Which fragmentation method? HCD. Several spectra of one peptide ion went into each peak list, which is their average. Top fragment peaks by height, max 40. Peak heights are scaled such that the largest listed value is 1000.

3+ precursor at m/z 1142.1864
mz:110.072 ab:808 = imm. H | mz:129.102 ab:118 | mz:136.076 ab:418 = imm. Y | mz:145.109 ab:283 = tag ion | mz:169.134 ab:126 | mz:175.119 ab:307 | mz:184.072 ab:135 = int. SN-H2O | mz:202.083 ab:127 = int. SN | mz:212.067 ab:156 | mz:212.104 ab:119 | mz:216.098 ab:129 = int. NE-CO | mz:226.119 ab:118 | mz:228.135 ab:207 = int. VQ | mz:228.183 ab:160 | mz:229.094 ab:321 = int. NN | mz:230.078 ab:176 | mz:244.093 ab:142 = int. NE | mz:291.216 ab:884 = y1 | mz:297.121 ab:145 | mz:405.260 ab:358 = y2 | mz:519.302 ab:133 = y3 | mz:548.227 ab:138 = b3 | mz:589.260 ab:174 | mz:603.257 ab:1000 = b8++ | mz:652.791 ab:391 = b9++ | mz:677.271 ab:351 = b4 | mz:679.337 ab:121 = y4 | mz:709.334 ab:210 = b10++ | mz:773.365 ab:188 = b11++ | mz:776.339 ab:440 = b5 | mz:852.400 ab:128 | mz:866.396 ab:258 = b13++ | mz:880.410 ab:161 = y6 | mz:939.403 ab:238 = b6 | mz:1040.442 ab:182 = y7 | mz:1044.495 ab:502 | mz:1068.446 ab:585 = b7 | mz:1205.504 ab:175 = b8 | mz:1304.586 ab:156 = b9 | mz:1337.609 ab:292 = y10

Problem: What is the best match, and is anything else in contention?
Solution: [+144.1021]-C[+57.0215]NEEVYEHVIQGEVQEPVTC[+57.0215]SNC[+57.0215]NNK[+144.1021]
ID confidence: 0.99

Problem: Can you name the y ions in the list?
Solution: y1, y2, y3, y4, y6, y7 and y10.

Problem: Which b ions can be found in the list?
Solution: b3, b4, b5, b6, b7, b8, b9, b10, b11 and b13.

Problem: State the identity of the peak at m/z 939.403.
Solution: The identity of the m/z 939.403 peak is b6: the first 6 residues (CNEEVY), charge 1+.